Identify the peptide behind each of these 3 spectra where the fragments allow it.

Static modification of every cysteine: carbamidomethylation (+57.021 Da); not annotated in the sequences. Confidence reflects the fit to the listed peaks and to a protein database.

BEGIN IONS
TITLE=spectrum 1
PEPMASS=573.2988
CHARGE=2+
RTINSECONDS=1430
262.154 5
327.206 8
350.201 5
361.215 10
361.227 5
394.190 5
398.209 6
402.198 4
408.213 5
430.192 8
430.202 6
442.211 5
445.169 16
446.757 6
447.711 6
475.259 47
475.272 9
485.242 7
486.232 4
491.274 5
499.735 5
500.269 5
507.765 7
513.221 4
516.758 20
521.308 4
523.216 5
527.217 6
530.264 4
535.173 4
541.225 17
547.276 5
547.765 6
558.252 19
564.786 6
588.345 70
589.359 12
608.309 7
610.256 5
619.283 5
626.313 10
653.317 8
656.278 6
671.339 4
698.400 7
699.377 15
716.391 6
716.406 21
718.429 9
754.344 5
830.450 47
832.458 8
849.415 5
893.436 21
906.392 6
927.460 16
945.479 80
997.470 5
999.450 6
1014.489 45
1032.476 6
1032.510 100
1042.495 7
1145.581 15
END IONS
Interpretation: ISN(deam)NQINVSR 99%
Modified residues: deamidation on N3 | Cleavages seen: 8 of 9 | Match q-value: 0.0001 | Source protein: T9SS C-terminal target domain-containing protein (D1632_17435, A0A3M7L7U5) | Observed mass: 1144.583 Da | Residues the ladder does not order: S9-R10
Marked peaks: 262.15 is y2; 327.21 is int. INV; 361.22 is y3; 402.20 is a4; 430.19 is b4; 445.17 is int. SN(deam)NQ; 475.26 is y4; 516.76 is y9(2+); 541.23 is b5-17; 558.25 is b5; 564.79 is parent-17(2+); 588.35 is y5; 653.32 is b6-18; 671.34 is b6; 698.40 is y6-18; 699.38 is y6-17; 716.41 is y6; 830.45 is y7; 927.46 is y8-18; 945.48 is y8; 1014.49 is y9-18; 1032.51 is y9

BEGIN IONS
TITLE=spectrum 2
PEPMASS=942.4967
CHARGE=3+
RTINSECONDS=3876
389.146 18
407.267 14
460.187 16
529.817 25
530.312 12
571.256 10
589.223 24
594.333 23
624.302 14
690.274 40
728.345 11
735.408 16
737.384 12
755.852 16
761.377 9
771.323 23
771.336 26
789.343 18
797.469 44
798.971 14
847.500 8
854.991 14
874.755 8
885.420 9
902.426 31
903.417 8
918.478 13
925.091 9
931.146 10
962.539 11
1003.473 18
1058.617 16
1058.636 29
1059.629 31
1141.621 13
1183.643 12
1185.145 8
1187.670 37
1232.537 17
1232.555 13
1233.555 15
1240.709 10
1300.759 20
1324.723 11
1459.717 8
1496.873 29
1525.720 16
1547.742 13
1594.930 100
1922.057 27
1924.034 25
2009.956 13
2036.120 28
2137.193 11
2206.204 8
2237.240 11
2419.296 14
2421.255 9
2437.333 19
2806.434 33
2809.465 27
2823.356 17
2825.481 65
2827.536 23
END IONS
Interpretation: DCLAETVITNN(deam)PPVIEPLINYTIPK 70% / DCLAETVITN(deam)NPPVIEPLINYTIPK 25%
Source protein: T9SS C-terminal target domain-containing protein (D1632_17435, A0A3M7L7U5) | Observed mass: 2824.468 Da
Marked peaks (best match): 389.15 is b3; 407.27 is int. PPVI; 460.19 is b4; 529.82 is y9(2+); 589.22 is b5; 594.33 is y10(2+); 690.27 is b6; 735.41 is y6; 771.34 is b7-18; 789.34 is b7; 797.47 is y14(2+); 854.99 is y15(2+); 902.43 is b8; 962.54 is y17(2+); 1003.47 is b9; 1058.62 is y9; 1183.64 is y21(2+); 1187.67 is y10; 1232.56 is b11; 1233.56 is b11 isotope; 1300.76 is y11; 1496.87 is y13; 1525.72 is b14; 1924.03 is y17; 2237.24 is y20; 2419.30 is y22-18; 2437.33 is y22; 2825.48 is parent

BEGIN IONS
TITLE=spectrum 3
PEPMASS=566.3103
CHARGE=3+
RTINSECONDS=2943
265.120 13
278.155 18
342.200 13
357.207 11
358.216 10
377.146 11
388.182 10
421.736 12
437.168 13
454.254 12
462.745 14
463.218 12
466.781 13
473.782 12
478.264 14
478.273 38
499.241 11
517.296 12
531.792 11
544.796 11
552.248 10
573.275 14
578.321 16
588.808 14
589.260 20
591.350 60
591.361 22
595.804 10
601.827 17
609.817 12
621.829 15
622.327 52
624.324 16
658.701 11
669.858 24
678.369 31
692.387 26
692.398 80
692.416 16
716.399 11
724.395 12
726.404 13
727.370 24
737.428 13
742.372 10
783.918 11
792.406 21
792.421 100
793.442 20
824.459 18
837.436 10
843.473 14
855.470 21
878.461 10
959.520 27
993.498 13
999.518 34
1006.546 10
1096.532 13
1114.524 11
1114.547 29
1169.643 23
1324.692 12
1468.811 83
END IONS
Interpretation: IDLLKN(deam)GSYTLSIMK 99%
Modified residues: deamidation on N6 | Cleavages seen: 11 of 14 | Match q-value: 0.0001 | Source protein: T9SS C-terminal target domain-containing protein (D1632_17435, A0A3M7L7U5) | Observed mass: 1695.909 Da | Residues the ladder does not order: G7-S8, S12-I13, M14-K15
Marked peaks: 265.12 is int. YT; 278.16 is y2; 342.20 is b3; 388.18 is int. KN(deam)GS; 421.74 is b8(2+); 462.75 is y8-18(2+); 478.27 is y4; 591.35 is y5; 601.83 is b11-17(2+); 621.83 is y11(2+); 669.86 is y12-17(2+); 678.37 is y12(2+); 692.40 is y6; 726.40 is y13-17(2+); 737.43 is b7-18; 783.92 is y14-17(2+); 792.42 is y14(2+); 824.46 is b8-18; 855.47 is y7; 999.52 is y9; 1096.53 is y10-18; 1114.55 is y10; 1468.81 is y13

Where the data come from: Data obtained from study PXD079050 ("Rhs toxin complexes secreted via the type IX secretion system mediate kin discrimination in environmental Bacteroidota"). Biological source: Chryseobacterium nematophagum. Sample details: material: culture supernatant (secreted proteins); genotype: wild type; time: overnight culture; extract: TCA precipitation. The sample was digested using trypsin. Instrument | timsTOF HT.